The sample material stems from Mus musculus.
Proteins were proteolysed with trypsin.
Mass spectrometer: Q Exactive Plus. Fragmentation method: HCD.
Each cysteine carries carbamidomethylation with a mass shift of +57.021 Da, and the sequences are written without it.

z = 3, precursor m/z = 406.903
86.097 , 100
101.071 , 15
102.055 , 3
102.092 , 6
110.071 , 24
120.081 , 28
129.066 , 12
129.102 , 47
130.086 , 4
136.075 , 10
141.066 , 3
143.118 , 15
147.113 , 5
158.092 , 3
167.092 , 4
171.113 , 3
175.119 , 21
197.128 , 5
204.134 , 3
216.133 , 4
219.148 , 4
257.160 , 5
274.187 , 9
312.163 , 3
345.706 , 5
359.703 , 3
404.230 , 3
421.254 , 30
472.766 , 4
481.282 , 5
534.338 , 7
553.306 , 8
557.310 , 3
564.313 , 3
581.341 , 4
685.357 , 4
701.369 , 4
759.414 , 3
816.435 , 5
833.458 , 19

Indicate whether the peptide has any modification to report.
Nope.

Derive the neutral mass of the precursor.
(m/z − 1.00728) × 3 = 1217.687 Da.

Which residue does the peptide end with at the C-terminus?
R (arginine).

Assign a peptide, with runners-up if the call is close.
LGSKGNQIFVR
P(correct): 0.99

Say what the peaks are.
86.097 = imm. L/I | 101.071 = imm. Q | 120.081 = imm. F | 143.118 = a2 | 158.092 = y1-NH3 | 171.113 = b2 | 175.119 = y1 | 216.133 = int. SK | 257.160 = y2-NH3 | 274.187 = y2 | 404.230 = y3-NH3 | 421.254 = y3 | 472.766 = y8-NH3²⁺ | 481.282 = y8²⁺ | 534.338 = y4 | 553.306 = y10²⁺ | 557.310 = b6 | 685.357 = b7 | 759.414 = y6-NH3 | 816.435 = y7-NH3 | 833.458 = y7

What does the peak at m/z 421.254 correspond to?
The peak at m/z 421.254 is the ion y3, which here means the last 3 residues (FVR), charge 1+.

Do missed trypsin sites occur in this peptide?
1, after K4.

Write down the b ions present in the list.
b2, b6 and b7.

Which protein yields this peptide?
Myelin expression factor 2 (Myef2, Q8C854), residues 509 to 519.